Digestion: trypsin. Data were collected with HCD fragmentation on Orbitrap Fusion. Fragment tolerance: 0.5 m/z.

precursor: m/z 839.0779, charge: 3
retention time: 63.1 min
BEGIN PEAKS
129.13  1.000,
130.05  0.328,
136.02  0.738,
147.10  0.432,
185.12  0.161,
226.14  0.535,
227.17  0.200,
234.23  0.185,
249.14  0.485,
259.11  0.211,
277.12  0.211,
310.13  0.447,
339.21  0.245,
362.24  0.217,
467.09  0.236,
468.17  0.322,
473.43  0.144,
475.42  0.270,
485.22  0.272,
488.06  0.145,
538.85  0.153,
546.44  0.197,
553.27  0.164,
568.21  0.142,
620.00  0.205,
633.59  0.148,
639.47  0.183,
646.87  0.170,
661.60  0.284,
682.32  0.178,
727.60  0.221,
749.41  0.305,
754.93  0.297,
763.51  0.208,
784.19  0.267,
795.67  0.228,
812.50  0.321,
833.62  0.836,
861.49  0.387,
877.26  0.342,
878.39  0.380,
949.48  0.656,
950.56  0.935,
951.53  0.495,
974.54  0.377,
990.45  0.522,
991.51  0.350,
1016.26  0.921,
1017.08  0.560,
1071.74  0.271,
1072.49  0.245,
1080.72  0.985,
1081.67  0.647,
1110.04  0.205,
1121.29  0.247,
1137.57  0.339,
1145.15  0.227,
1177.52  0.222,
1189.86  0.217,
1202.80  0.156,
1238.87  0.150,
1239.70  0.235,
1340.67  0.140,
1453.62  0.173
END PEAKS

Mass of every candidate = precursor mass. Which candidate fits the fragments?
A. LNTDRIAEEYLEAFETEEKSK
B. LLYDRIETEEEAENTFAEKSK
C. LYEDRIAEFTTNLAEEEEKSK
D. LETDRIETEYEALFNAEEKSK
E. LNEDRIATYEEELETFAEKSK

C, sequence LYEDRIAEFTTNLAEEEEKSK.

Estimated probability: 0.99
Ion assignments: 129.13 -> y1-H2O; 136.02 -> Y immonium; 147.10 -> y1; 234.23 -> y2; 249.14 -> a2; 259.11 -> b2-H2O; 277.12 -> b2; 339.21 -> b5 2+; 362.24 -> y3; 475.42 -> y8 2+; 620.00 -> b10 2+; 639.47 -> y11 2+; 727.60 -> b12 2+; 749.41 -> y6; 763.51 -> y13 2+; 784.19 -> b13 2+; 861.49 -> b7; 878.39 -> y7; 949.48 -> y8; 990.45 -> b8; 991.51 -> b8 13C; 1137.57 -> b9; 1453.62 -> b12